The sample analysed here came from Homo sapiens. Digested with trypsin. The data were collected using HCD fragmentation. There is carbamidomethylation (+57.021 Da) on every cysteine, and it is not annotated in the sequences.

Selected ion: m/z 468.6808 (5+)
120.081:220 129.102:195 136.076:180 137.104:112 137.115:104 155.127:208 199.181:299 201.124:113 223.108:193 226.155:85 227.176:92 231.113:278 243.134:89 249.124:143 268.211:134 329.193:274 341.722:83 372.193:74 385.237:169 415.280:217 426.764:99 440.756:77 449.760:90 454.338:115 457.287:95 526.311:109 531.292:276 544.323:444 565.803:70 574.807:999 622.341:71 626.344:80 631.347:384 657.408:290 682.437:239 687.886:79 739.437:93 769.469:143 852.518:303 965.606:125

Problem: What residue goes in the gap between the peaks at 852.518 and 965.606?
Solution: A residue mass of 113.084, that of leucine or isoleucine (L/I), matches the observed gap of 113.088.

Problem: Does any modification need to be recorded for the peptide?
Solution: No reportable modification.

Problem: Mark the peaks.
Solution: y3+ +PGR (329.193), y4+ +K (457.287), y6+ +PK (682.437), y6++ (341.722), y7+ +S (769.469), y7++ (385.237), y8++ +E (449.760), y9++ +Y (531.292), y10++ +S (574.807), y11++ +L (631.347), y12++ +L (687.886), b2+ +LL (227.176), b4+ +KV (454.338), b8+ (852.518), b8++ (426.764), b9+ +L (965.606), y8-H2O++ (440.756), y10-H2O++ (565.803), y11-H2O++ (622.341), a2+ (199.181), int(LS) (201.124), int(PK) (226.155), immonium Y (136.076)

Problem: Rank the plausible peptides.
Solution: LLKVPVSDLLLSYESPKKPGR, very high

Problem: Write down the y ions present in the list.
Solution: y3, y4, y6, y7, y8, y9, y10, y11 and y12.

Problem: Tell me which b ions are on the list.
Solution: b2, b4, b8 and b9.

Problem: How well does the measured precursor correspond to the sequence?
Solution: Theory gives m/z 468.6798; the error is then +2.2 ppm.